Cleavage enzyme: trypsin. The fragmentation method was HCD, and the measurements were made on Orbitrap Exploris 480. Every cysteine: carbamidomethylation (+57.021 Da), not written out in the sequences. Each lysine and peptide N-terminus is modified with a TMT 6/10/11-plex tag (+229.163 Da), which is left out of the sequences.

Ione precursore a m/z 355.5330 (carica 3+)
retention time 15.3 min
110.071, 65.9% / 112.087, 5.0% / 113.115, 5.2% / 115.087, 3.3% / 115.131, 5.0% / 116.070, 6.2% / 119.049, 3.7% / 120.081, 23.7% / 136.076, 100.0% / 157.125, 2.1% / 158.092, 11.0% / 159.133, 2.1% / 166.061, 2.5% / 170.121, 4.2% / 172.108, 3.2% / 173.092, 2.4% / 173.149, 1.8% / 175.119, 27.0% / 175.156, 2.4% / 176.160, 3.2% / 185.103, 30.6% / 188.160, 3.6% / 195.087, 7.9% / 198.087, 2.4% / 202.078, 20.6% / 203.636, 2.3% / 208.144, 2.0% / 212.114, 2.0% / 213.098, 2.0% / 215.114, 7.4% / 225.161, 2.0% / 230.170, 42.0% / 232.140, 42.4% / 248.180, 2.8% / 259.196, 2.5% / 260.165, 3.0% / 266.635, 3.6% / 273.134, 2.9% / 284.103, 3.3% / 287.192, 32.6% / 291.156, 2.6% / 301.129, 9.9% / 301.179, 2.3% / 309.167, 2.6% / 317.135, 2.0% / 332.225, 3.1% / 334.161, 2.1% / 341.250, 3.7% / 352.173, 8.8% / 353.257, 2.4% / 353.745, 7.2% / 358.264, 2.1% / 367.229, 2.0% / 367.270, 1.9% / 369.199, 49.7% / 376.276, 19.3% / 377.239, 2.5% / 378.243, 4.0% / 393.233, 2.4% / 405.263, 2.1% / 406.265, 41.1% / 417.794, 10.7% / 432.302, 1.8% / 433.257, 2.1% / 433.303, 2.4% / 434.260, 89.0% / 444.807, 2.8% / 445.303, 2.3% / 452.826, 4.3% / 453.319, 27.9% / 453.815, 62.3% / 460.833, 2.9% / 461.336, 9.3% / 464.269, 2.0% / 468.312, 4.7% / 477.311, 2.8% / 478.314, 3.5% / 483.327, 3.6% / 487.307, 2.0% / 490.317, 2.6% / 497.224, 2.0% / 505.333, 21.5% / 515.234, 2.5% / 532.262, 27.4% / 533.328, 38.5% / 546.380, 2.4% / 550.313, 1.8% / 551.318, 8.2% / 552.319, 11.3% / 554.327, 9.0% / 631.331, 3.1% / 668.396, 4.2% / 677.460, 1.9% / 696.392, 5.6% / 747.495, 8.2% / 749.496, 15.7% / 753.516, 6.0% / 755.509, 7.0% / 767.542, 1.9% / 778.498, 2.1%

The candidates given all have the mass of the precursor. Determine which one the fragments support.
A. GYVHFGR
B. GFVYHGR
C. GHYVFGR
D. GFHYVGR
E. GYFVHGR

Answer: B
Series b and y, matched ions: 3 for A, 11 for B, 3 for C, 5 for D and 6 for E.

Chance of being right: 99%
Annotation: 175.119 [y(1)]; 232.140 [y(2)]; 369.199 [y(3)]; 185.103 [y(3) 2+]; 532.262 [y(4)]; 266.635 [y(4) 2+]; 631.331 [y(5)]; 287.192 [b(1)]; 434.260 [b(2)]; 533.328 [b(3)]; 696.392 [b(4)]; 158.092 [y(1)-NH3]; 215.114 [y(2)-NH3]; 352.173 [y(3)-NH3]; 515.234 [y(4)-NH3]; 259.196 [a(1)]; 406.265 [a(2)]; 505.333 [a(3)]; 668.396 [a(4)]; 195.087 [int(HG)]; 273.134 [int(YH-CO)]; 301.129 [int(YH)]; 110.071 [imm. H]; 112.087 [imm. R-NH3]; 120.081 [imm. F]; 136.076 [imm. Y]; 230.170 [tag ion]